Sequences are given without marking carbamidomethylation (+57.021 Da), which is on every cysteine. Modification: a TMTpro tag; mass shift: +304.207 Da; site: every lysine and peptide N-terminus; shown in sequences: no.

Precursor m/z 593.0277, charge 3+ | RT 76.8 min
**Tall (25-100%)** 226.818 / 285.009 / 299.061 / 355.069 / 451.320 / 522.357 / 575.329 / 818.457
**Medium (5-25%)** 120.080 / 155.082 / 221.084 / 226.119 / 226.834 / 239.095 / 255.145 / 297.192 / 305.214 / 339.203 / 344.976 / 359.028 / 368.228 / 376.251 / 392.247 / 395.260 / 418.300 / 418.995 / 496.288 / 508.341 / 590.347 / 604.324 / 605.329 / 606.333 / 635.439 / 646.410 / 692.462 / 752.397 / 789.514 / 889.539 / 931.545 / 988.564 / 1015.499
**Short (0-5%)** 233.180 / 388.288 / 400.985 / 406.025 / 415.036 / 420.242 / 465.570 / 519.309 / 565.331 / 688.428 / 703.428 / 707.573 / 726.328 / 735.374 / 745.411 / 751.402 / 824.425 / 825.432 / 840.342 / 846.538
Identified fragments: y1 = 451.320 | y2 = 522.357 | y3 = 635.439 | y4 = 692.462 | y5 = 789.514 | y5^2 = 395.260 | y6 = 846.538 | b1 = 420.242 | b2 = 519.309 | b3 = 590.347 | b4 = 703.428 | b5 = 818.457 | b6 = 931.545 | b7 = 988.564 | a1 = 392.247 | internal PGLA = 339.203 | whole tag = 305.214
Candidates: {"DVALDIGPGLAK": "99%"}
Molecular formula: C68[13C]14H139N15[15N]4O23; Calculated mass: 1776.0642 Da; Error: -1.7 ppm; Backbone bonds with an ion: 11 of 11; Measured neutral mass: 1776.061 Da; Residues the ladder does not order: none

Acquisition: Digest: trypsin. The data come from Orbitrap Fusion Lumos.